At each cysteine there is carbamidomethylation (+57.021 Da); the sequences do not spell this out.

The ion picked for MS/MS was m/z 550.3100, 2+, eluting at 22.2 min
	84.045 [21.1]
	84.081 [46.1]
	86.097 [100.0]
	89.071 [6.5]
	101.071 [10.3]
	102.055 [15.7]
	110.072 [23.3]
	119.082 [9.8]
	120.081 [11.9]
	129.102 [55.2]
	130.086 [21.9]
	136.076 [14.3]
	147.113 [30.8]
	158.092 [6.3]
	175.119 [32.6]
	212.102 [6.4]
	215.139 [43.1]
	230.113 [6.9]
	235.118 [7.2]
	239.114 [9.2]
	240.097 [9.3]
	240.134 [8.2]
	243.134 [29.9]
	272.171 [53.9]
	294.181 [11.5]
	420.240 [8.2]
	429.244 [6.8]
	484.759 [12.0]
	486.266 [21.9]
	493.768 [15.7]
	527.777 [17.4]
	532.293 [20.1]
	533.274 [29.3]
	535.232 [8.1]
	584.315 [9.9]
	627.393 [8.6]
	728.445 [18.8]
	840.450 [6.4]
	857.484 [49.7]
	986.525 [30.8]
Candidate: IEETNRPLK
Assignment confidence: 99%
Mods: none; Formula: C47H82N14O16; Mass error: +1.9 ppm; Bonds covered: 5 of 8; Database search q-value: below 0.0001; Protein: Traf2 and NCK-interacting protein kinase (Tnik, P83510); Location: 779-787; Neutral mass: 1098.605 Da; Order taken from the database: N5-L8
Fragment matches:
86.097 immonium L/I
129.102 y1-18
857.484 y7
84.081 immonium K-17
215.139 a2
147.113 y1
986.525 y8
243.134 b2
130.086 y1-17
84.045 immonium E-18
728.445 y6
493.768 y8(2+)
102.055 immonium E
484.759 y8-18(2+)
627.393 y5
420.240 y7-18(2+)
429.244 y7(2+)
840.450 y7-17

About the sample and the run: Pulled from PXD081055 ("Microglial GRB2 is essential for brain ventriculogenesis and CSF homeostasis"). This one is from Mus musculus. Sample conditions: material: whole brain; genotype: wild type (Grb2 fl/fl control). Peptides were produced with trypsin as the protease. MS2 spectra: HCD, acquired on Q Exactive Plus.